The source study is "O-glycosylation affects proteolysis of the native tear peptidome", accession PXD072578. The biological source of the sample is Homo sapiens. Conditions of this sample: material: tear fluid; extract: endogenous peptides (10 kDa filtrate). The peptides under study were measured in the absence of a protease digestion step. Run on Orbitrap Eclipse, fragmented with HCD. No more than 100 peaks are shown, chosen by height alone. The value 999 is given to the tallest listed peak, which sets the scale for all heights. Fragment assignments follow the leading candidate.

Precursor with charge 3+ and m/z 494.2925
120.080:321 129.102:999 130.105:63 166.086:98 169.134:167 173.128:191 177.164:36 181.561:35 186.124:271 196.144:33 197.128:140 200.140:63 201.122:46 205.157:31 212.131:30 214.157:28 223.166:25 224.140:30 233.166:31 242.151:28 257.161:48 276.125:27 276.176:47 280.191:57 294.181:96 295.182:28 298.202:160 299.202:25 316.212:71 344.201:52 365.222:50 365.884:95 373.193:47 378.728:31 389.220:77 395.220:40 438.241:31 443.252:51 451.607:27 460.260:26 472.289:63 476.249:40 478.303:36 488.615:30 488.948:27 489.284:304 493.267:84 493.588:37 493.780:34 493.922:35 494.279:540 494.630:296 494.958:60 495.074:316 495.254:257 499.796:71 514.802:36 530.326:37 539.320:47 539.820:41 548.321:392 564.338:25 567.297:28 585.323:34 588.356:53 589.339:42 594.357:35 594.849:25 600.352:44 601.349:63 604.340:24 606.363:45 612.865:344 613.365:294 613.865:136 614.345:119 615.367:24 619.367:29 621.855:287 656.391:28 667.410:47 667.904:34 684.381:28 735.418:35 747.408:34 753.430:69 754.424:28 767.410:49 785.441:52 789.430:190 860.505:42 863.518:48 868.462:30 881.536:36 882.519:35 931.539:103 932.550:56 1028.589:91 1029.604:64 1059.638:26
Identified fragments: 166.086 (y1 +F); 294.181 (y2 +K); 365.222 (y3 +A); 478.303 (y4 +L); 606.363 (y5 +Q); 753.430 (y6 +F); 881.536 (y7 +K); 1028.589 (y8 +F); 514.802 (y8^2); 564.338 (y9^2 +V); 612.865 (y10^2 +P); 451.607 (y11^3 +K); 257.161 (b3 +AGK); 600.352 (b6 +PVF); 594.357 (b11^2); 589.339 (y5-NH3); 604.340 (y10-NH3^2); 120.080 (b3-H2O^2); 488.615 (prec-NH3^3); 389.220 (int FQL); 460.260 (int FQLA); 472.289 (int KPVF); 295.182 (y2 13C); 488.948 (prec-NH3^3 13C); 613.365 (y10^2 13C); 613.865 (y10^2 13C2)
Best hit: AGKPVFKFQLAKF [very strong]
Modifications: none; Chemical formula: C74H113N17O15; Error: -3.1 ppm; Cleavages seen: 11 of 12; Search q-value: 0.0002; Precursor neutral mass: 1479.856 Da; Order not shown by the fragments: A1-G2